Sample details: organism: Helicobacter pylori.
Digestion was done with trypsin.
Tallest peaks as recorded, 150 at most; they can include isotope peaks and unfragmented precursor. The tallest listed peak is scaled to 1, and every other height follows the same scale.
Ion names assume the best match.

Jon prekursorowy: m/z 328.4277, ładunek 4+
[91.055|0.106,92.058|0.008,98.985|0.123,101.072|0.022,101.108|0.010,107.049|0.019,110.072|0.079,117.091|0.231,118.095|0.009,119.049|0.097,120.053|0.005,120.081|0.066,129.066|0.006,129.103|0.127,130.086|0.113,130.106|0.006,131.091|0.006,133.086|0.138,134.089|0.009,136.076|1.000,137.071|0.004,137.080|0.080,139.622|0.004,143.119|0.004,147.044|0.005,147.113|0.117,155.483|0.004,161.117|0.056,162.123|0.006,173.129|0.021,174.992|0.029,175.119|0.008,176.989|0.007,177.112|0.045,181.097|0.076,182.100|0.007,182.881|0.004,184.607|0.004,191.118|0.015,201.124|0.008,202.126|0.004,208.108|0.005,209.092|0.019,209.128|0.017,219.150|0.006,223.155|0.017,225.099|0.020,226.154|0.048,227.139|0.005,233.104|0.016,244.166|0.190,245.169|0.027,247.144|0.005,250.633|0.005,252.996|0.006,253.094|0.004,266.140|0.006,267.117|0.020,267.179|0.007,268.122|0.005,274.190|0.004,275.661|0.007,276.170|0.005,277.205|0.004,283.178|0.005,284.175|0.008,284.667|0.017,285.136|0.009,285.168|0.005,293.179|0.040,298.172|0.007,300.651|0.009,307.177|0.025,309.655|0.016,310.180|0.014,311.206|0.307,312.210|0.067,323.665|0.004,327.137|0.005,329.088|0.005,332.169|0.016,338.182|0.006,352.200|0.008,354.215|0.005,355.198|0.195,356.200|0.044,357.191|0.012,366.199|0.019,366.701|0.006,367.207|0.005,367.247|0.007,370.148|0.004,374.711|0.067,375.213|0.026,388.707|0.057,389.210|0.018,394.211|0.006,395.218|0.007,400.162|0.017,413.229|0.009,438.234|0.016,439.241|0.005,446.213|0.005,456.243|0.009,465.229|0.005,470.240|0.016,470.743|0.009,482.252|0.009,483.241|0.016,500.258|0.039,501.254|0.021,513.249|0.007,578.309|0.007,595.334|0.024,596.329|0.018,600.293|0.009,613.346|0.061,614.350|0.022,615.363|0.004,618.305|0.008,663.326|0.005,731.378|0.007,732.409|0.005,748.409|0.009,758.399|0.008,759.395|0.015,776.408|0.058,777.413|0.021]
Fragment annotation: 147.113 is y1 +K | 244.166 is y2 +P | 276.170 is b2 +KF | 413.229 is b3 +H | 500.258 is b4 +S | 250.633 is b4++ | 613.346 is b5 +L | 307.177 is b5++ | 776.408 is b6 +Y | 388.707 is b6++ | 470.240 is b7++ +Y | 129.103 is y1-H2O | 130.086 is y1-NH3 | 226.154 is y2-H2O | 227.139 is y2-NH3 | 354.215 is y3-H2O | 355.198 is y3-NH3 | 395.218 is b3-H2O | 482.252 is b4-H2O | 483.241 is b4-NH3 | 595.334 is b5-H2O | 298.172 is b5-H2O++ | 758.399 is b6-H2O | 101.108 is a1 | 748.409 is a6 | 173.129 is int. SL-CO | 201.124 is int. SL | 225.099 is int. HS | 285.136 is int. FH | 338.182 is int. HSL | 101.072 is Imm-Q | 110.072 is Imm-H | 120.081 is Imm-F | 136.076 is Imm-Y | 130.106 is y1-H2O 13C | 131.091 is y1-NH3 13C | 137.080 is Imm-Y 13C | 245.169 is y2 13C | 356.200 is y3-NH3 13C | 389.210 is b6++ 13C | 470.743 is b7++ 13C | 614.350 is b5 13C | 777.413 is b6 13C
Proposed peptide: KFHSLYYQPK
Estimated confidence: very high
Competing matches: none
Chemical formula: C64H91N15O15
Error: -0.2 ppm
Share of listed intensity explained: 57%
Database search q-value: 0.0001
Organism: Helicobacter pylori